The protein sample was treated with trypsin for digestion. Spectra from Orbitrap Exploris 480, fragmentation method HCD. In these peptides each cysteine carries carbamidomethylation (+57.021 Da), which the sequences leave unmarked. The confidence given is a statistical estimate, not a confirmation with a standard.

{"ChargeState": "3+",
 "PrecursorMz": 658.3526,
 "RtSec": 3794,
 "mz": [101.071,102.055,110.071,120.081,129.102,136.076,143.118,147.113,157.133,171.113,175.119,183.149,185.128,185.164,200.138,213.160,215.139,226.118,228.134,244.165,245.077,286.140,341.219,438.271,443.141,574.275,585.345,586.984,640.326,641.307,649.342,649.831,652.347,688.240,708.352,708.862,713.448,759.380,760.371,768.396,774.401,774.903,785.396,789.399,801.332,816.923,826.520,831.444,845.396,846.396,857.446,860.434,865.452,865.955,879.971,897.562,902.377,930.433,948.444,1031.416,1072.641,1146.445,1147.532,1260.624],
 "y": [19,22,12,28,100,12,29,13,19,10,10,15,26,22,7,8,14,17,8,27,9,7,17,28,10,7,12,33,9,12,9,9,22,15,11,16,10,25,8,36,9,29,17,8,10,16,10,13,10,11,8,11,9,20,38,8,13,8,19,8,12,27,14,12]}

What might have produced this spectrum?
EIFRTDGEQALKFPPPK (99%)

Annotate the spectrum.
129.102 (y1-H2O); 768.396 (b13++); 120.081 (imm F); 438.271 (y4); 244.165 (y2); 102.055 (a1); 652.347 (precursor-H2O+++); 865.955 (y15++); 948.444 (b8); 101.071 (imm Q); 341.219 (y3); 816.923 (b14++); 215.139 (a2); 1147.532 (b10); 147.113 (y1); 1260.624 (b11); 585.345 (y5); 826.520 (y7); 171.113 (y3++); 865.452 (b15++); 930.433 (b8-H2O); 897.562 (y8); 857.446 (y15-NH3++); 574.275 (b10++)

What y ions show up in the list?
y1, y2, y3, y4, y5, y7, y8 and y15.

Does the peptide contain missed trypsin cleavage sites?
After R4 and K12; 2 in total.